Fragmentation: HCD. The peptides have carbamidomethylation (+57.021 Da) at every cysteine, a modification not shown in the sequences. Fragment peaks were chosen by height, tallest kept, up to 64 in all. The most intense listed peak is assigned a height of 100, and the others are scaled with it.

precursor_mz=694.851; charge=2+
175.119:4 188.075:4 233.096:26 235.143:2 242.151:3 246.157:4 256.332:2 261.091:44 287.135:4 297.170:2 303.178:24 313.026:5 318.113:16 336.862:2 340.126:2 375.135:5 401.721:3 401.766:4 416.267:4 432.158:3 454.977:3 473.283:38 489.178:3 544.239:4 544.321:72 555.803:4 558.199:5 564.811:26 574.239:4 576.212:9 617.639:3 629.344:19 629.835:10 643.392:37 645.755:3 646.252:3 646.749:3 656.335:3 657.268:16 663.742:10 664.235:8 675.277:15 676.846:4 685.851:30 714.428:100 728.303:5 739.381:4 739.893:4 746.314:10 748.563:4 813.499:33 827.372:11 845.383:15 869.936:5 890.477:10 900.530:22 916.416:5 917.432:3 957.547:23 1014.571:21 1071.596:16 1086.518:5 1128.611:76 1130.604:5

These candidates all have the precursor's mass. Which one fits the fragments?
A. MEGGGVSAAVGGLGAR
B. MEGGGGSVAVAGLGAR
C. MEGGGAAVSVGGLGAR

MEGGGGSVAVAGLGAR, candidate B. b and y ions matched in the spectrum: 16 for A, 26 for B and 17 for C.

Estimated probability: 99%
What each peak is:
175.119 y1+
233.096 a2+
242.151 internal AVA
246.157 y2+
261.091 b2+
303.178 y3+
318.113 b3+
375.135 b4+
416.267 y4+
432.158 b5+
473.283 y5+
489.178 b6+
544.321 y6+
555.803 y14-H2O++
558.199 b7-H2O+
564.811 y14++
576.212 b7+
643.392 y7+
657.268 b8-H2O+
675.277 b8+
685.851 parent-H2O++
714.428 y8+
728.303 b9-H2O+
746.314 b9+
813.499 y9+
827.372 b10-H2O+
845.383 b10+
900.530 y10+
916.416 b11+
957.547 y11+
1014.571 y12+
1071.596 y13+
1086.518 b13+
1128.611 y14+